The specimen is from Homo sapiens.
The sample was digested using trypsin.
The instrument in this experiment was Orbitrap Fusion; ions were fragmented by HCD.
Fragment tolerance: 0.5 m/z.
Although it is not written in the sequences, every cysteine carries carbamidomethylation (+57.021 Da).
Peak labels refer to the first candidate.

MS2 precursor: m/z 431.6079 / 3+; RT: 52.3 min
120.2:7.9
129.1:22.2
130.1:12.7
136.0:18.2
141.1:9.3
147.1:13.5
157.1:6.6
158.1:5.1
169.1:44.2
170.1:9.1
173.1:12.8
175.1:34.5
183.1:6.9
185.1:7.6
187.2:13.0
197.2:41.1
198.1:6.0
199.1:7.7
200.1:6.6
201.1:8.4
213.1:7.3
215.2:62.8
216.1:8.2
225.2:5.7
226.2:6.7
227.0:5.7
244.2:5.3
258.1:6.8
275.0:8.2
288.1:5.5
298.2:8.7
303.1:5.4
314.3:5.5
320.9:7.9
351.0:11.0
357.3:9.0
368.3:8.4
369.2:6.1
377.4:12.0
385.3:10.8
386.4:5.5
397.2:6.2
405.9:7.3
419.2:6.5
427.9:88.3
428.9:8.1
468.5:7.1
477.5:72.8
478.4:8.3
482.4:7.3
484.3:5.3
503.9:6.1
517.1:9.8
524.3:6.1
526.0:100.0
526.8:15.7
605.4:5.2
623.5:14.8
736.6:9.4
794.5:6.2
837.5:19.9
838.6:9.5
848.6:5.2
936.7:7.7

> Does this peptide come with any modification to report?
No, none to report.

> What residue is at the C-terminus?
Arginine (R).

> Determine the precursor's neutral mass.
M = (m/z − 1.00728) × 3 = 1291.802 Da.

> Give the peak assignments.
175.1 is y1 | 288.1 is y2 | 385.3 is y3 | 320.9 is y5++ | 377.4 is y6++ | 427.9 is y7++ | 477.5 is y8++ | 526.0 is y9++ | 351.0 is y9+++ | 157.1 is y1-H2O | 837.5 is y7-NH3 | 215.2 is a2 | 838.6 is y7-NH3 13C

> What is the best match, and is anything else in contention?
ELPVTLVRPLR, 99%

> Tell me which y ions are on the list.
y1, y2, y3, y5, y6, y7, y8 and y9.

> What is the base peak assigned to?
For m/z 526.0, the assignment is y9++: the last 9 residues (PVTLVRPLR), charge 2+.

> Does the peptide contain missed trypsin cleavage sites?
No missed cleavages.

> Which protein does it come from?
Obscurin (OBSCN, Q5VST9), residues 2287 to 2297.